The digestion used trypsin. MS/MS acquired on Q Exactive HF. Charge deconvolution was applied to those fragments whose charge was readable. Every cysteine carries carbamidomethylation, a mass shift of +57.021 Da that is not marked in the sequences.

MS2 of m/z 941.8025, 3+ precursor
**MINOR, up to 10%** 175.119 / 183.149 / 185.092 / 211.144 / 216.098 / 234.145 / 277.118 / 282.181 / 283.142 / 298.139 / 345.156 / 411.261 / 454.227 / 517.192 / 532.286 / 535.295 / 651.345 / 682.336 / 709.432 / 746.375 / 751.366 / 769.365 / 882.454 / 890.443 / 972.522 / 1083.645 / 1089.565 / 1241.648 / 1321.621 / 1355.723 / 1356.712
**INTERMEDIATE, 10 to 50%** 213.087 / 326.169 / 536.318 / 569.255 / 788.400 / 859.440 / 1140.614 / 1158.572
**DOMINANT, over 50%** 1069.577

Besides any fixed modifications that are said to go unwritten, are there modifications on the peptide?
No modification to report.

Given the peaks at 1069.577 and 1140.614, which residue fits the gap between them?
The residue matching the gap of 71.037 is alanine (A), residue mass 71.037.

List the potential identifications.
LPDLQDSIFEYFNTAPLAHDLTFR
Estimated probability: 0.98
Alternative assignments: none

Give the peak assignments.
175.119 y1 | 536.318 y4 | 651.345 y5 | 788.400 y6 | 859.440 y7 | 972.522 y8 | 1069.577 y9 | 535.295 y9 2+ | 1140.614 y10 | 1241.648 y11 | 1355.723 y12 | 211.144 b2 | 326.169 b3 | 682.336 b6 | 769.365 b7 | 882.454 b8 | 1158.572 b10 | 1321.621 b11 | 751.366 b7-H2O | 183.149 a2 | 185.092 int. PD-CO | 213.087 int. PD | 216.098 int. NT | 277.118 int. FE | 282.181 int. APL | 454.227 int. PDLQ | 569.255 int. PDLQD

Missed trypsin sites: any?
Count: 0.

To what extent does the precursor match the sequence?
Taking 941.8045 as the calculated m/z, the error equals -2.1 ppm.

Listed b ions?
b2, b3, b6, b7, b8, b10 and b11.

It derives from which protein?
Serine/threonine-protein kinase MRCK beta (Cdc42bpb, A0A9J7JRI3), residues 944 to 967; it is shared, with other genes numbering 3.